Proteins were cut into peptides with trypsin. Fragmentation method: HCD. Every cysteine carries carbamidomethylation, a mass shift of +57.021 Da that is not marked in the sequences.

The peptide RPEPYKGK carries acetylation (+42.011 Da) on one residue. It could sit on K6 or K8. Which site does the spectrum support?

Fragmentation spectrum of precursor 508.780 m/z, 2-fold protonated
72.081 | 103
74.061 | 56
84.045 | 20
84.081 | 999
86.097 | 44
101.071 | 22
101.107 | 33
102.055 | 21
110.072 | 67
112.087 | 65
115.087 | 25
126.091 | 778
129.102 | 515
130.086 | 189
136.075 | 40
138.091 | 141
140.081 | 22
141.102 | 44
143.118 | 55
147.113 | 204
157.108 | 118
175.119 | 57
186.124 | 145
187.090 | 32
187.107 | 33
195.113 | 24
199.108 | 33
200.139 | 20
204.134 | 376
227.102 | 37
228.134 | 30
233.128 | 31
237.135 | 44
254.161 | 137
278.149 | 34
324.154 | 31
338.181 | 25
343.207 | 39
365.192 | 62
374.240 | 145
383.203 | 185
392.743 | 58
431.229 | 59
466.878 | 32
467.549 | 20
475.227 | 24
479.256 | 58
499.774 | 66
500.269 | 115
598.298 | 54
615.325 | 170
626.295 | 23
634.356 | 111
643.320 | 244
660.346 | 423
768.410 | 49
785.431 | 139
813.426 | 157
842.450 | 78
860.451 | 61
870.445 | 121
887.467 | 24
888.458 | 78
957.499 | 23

Site assignment: K6 (RPEPYK[+42.0106]GK). It is K6, and not K8, that fits y1 at 147.113, y2 at 204.134 and b6 at 813.426.

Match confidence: highly likely, 90%
Identified fragments: {"147.11": "y1", "204.13": "y2", "374.24": "y3", "634.36": "y5", "860.45": "y7", "254.16": "b2", "383.20": "b3", "643.32": "b5", "813.43": "b6", "870.45": "b7", "129.10": "y1-H2O", "130.09": "y1-NH3", "186.12": "y2-H2O", "187.11": "y2-NH3", "237.14": "b2-NH3", "365.19": "b3-H2O", "626.30": "b5-NH3", "615.33": "a5", "785.43": "a6", "842.45": "a7", "499.77": "prec-H2O^2+", "500.27": "prec-NH3^2+", "324.15": "internal PEP", "431.23": "internal PYK[+42.0106]", "84.05": "imm. E-H2O", "84.08": "imm. K-NH3", "101.11": "imm. K", "102.06": "imm. E", "112.09": "imm. R-NH3", "126.09": "imm. K(ac)-NH3", "136.08": "imm. Y", "143.12": "imm. K(ac)"}